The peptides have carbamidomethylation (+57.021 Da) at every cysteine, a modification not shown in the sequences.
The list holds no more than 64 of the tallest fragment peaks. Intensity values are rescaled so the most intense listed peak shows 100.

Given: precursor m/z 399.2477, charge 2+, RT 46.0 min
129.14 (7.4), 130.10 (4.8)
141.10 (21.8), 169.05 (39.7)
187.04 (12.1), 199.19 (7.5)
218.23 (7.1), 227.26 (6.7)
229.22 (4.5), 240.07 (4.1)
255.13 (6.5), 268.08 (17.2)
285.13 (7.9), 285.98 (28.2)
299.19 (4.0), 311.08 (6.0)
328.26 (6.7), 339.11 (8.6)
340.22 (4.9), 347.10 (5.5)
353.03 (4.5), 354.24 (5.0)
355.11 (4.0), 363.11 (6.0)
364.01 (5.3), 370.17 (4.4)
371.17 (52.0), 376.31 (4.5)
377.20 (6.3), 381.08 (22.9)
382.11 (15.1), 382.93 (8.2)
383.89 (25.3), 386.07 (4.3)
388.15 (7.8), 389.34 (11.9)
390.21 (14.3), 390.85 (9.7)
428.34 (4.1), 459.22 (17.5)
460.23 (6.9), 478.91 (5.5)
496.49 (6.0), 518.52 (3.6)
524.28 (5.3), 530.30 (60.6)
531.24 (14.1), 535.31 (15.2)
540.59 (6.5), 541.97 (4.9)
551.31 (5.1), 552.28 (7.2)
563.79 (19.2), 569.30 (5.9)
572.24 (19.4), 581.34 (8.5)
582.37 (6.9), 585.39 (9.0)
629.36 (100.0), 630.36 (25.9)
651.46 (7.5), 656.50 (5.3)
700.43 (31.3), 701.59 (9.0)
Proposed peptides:
1. PAVAAAVAK (prob. 99%)
Elemental formula: C36H64N10O10
Theoretical neutral mass: 796.4807 Da
Error: +0.2 ppm
Share of listed intensity explained: 56%
Backbone bonds with an ion: 7 of 8
Species: Thermaerobacillus caldiproteolyticus
Residues the ladder does not order: A6-V7
Matched peaks: 129.14 y1-H2O; 141.10 a2; 169.05 b2; 218.23 y2; 240.07 a3; 268.08 b3; 299.19 y3-H2O; 339.11 b4; 370.17 y4-H2O; 371.17 y4-NH3; 388.15 y4; 390.21 prec-H2O++; 459.22 y5; 460.23 y5 M+1; 530.30 y6; 531.24 y6 M+1; 552.28 a7; 629.36 y7; 630.36 y7 M+1; 651.46 b8; 700.43 y8; 701.59 y8 M+1

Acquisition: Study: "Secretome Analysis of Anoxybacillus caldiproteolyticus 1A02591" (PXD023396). Taxon: Thermaerobacillus caldiproteolyticus. Sample conditions: strain: 1A02591; material: culture supernatant (secretome); medium: casein medium (0.3% casein, 0.2% yeast extract, artificial seawater, pH 7.5); time: 12 h growth at 55°C; extract: TCA/acetone precipitated proteins, trypsin digest; genome: JAEILW000000000. The proteins had been digested by trypsin. MS instrument: LTQ Orbitrap Elite | fragmentation: CID. Fragments were measured at unit resolution, so match them within 0.5 m/z.